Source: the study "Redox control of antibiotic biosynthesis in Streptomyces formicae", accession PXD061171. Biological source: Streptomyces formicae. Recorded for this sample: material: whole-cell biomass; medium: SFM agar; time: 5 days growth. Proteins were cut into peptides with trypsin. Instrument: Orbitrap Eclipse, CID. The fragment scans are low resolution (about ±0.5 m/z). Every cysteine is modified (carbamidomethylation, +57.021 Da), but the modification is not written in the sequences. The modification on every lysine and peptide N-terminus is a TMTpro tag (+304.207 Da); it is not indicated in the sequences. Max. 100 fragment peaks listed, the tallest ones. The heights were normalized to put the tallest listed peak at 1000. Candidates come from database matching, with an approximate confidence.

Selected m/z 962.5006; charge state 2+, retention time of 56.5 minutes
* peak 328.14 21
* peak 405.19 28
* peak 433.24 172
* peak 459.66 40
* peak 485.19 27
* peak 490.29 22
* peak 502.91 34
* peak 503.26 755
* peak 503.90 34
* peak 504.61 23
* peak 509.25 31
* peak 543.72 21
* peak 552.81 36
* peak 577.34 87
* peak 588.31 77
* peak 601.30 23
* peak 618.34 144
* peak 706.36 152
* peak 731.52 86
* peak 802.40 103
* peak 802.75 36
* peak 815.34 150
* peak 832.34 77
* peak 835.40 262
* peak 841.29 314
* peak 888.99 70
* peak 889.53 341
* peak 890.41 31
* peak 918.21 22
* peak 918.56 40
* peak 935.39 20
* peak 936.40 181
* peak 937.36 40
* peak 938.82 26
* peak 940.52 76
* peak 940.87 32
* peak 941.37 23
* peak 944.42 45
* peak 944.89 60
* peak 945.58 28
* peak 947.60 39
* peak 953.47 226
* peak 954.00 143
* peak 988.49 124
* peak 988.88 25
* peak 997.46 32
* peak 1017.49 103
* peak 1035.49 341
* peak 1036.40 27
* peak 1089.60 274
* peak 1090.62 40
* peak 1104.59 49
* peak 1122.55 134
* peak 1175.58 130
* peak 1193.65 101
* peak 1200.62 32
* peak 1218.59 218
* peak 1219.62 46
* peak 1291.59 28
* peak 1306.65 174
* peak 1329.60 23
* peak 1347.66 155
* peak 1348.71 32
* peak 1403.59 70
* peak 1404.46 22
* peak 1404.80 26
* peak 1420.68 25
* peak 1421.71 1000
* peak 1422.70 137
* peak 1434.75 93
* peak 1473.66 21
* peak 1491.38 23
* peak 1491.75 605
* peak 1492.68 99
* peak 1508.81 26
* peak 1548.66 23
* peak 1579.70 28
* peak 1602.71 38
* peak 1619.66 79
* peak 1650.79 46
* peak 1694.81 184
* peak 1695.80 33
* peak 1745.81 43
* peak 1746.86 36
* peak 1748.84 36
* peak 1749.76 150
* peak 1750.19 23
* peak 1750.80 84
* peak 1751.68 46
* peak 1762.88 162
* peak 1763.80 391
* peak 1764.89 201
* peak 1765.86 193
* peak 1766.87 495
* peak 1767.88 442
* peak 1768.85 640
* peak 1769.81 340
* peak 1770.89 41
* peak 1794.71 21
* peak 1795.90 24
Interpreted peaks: 503.26 = y5 | 618.34 = y6 +D | 731.52 = y7 +I | 802.40 = y8 +A | 889.53 = y9 +S | 988.49 = y10 +V | 1089.60 = y11 +T | 1218.59 = y12 +E | 1347.66 = y13 +E | 1434.75 = y14 +S | 1491.75 = y15 +G | 433.24 = b1 +Q | 490.29 = b2 +G | 577.34 = b3 +S | 706.36 = b4 +E | 835.40 = b5 +E | 936.40 = b6 +T | 1035.49 = b7 +V | 1122.55 = b8 +S | 1193.65 = b9 +A | 1306.65 = b10 +I | 1421.71 = b11 +D | 1508.81 = b12 +S | 1579.70 = b13 +A | 1650.79 = b14 +A | 1749.76 = b15 +V | 328.14 = y3-17 | 485.19 = y5-18 | 601.30 = y6-17 | 1200.62 = y12-18 | 1329.60 = y13-18 | 1473.66 = y15-18 | 918.56 = b6-18 | 1017.49 = b7-18 | 1104.59 = b8-18 | 1175.58 = b9-18 | 1403.59 = b11-18 | 405.19 = a1 | 953.47 = precursor-18^2 | 890.41 = y9 isotope | 937.36 = b6 isotope | 1036.40 = b7 isotope | 1090.62 = y11 isotope | 1219.62 = y12 isotope | 1348.71 = y13 isotope | 1404.46 = b11-18 isotope | 1422.70 = b11 isotope | 1492.68 = y15 isotope
Sequence: QGSEETVSAIDSAAVR
Certainty: 99%
Other candidates: none
Elemental formula: C73[13C]7H135N21[15N]2O31
Calculated mass: 1922.9870 Da
Precursor mass error: -0.2 ppm
Bond coverage: 15 of 15
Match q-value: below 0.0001
From protein: Zinc protease (KY5_5974, A0A291QHB9)
Position in protein: 182-197
Taxon: Streptomyces formicae
Measured neutral mass: 1922.987 Da
Residues the ladder does not order: none